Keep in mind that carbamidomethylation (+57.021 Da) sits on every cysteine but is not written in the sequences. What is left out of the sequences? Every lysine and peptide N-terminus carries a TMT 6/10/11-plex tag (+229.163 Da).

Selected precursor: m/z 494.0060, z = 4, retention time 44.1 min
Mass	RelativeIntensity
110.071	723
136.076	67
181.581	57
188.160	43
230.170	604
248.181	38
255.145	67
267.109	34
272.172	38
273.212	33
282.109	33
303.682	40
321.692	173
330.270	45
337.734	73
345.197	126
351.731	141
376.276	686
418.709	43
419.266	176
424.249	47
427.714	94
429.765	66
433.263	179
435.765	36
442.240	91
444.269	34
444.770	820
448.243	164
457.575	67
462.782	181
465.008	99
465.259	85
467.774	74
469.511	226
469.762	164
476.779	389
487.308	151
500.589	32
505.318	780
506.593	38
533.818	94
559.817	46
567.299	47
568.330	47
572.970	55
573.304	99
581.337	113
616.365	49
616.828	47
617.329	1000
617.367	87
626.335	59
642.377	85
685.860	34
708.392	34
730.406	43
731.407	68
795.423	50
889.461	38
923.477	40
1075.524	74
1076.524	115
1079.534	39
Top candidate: DKYS(+79.97)PSDHEK
Estimated confidence: moderate, 70%
Could also be: DKYSPS(+79.97)DHEK (very weak, 30%)
Too few site-determining ions to place the modification firmly.
From protein: Ubiquitin carboxyl-terminal hydrolase 1, putative (PF3D7_0104300, Q8I296); Location: 1100-1109; Species: Plasmodium falciparum; Observed mass: 1971.995 Da
Assignments, taking the likeliest candidate:
376.276 y1+
505.318 y2+
642.377 y3+
321.692 y3++
345.197 b1+
351.731 b2++
433.263 b3++
487.308 y2-H2O+
923.477 y6-H2O+
467.774 b4-H3PO4++
559.817 b6-H3PO4++
617.329 b7-H3PO4++
685.860 b8-H3PO4++
469.511 prec-H3PO4++++
267.109 int HE
110.071 imm H
136.076 imm Y
230.170 cleaved tag
469.762 prec-H3PO4++++ isotope

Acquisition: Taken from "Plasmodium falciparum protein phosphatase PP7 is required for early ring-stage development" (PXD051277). The sample was taken from Plasmodium falciparum 3D7. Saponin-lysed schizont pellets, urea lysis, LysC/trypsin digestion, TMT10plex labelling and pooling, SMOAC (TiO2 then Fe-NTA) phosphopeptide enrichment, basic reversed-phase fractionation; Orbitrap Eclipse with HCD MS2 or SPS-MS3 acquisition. The peptides result from digestion with trypsin. The peptide ions were fragmented by HCD; the mass spectrometer was Orbitrap Eclipse.